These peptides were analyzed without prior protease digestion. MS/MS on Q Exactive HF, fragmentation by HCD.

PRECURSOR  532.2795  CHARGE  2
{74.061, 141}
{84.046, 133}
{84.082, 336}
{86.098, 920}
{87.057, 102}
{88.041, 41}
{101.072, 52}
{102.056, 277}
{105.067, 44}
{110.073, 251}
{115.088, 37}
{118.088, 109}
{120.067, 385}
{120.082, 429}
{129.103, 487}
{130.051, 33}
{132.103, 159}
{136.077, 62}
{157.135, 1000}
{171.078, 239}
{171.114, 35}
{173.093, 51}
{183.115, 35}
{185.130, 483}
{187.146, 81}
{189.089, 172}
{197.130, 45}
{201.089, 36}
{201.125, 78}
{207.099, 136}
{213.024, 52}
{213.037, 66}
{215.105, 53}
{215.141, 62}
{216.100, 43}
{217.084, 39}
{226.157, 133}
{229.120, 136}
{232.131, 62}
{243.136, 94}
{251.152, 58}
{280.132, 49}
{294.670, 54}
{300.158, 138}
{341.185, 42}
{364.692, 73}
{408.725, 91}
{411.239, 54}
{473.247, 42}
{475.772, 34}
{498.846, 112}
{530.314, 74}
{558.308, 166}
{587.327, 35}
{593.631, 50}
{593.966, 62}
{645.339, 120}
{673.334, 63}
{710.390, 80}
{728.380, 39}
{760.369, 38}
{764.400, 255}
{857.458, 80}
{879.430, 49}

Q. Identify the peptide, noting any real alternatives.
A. ALDPKANFST (0.99)

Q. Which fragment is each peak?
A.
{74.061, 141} [imm. T]
{84.046, 133} [unassigned]
{84.082, 336} [imm. K-NH3]
{86.098, 920} [imm. L/I]
{87.057, 102} [imm. N]
{88.041, 41} [imm. D]
{101.072, 52} [unassigned]
{102.056, 277} [y1-H2O+]
{105.067, 44} [unassigned]
{110.073, 251} [unassigned]
{115.088, 37} [unassigned]
{118.088, 109} [unassigned]
{120.067, 385} [y1+]
{120.082, 429} [imm. F]
{129.103, 487} [unassigned]
{130.051, 33} [unassigned]
{132.103, 159} [unassigned]
{136.077, 62} [unassigned]
{157.135, 1000} [a2+]
{171.078, 239} [unassigned]
{171.114, 35} [unassigned]
{173.093, 51} [unassigned]
{183.115, 35} [unassigned]
{185.130, 483} [b2+]
{187.146, 81} [unassigned]
{189.089, 172} [y2-H2O+]
{197.130, 45} [unassigned]
{201.089, 36} [unassigned]
{201.125, 78} [internal LD-CO]
{207.099, 136} [y2+]
{213.024, 52} [unassigned]
{213.037, 66} [unassigned]
{215.105, 53} [unassigned]
{215.141, 62} [unassigned]
{216.100, 43} [unassigned]
{217.084, 39} [unassigned]
{226.157, 133} [internal PK]
{229.120, 136} [internal LD]
{232.131, 62} [unassigned]
{243.136, 94} [unassigned]
{251.152, 58} [unassigned]
{280.132, 49} [unassigned]
{294.670, 54} [unassigned]
{300.158, 138} [b3+]
{341.185, 42} [internal DPK]
{364.692, 73} [unassigned]
{408.725, 91} [unassigned]
{411.239, 54} [internal PKAN]
{473.247, 42} [unassigned]
{475.772, 34} [unassigned]
{498.846, 112} [unassigned]
{530.314, 74} [unassigned]
{558.308, 166} [internal PKANF]
{587.327, 35} [unassigned]
{593.631, 50} [unassigned]
{593.966, 62} [unassigned]
{645.339, 120} [internal PKANFS]
{673.334, 63} [unassigned]
{710.390, 80} [b7+]
{728.380, 39} [unassigned]
{760.369, 38} [unassigned]
{764.400, 255} [y7+]
{857.458, 80} [b8+]
{879.430, 49} [y8+]

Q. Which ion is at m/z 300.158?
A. At m/z 300.158 the ion is b3+, which denotes the first 3 residues (ALD), charge 1+.

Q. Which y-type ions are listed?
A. y1, y2, y7 and y8.

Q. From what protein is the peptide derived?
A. Activated CDC42 kinase 1 (TNK2, Q07912), residues 916 to 925.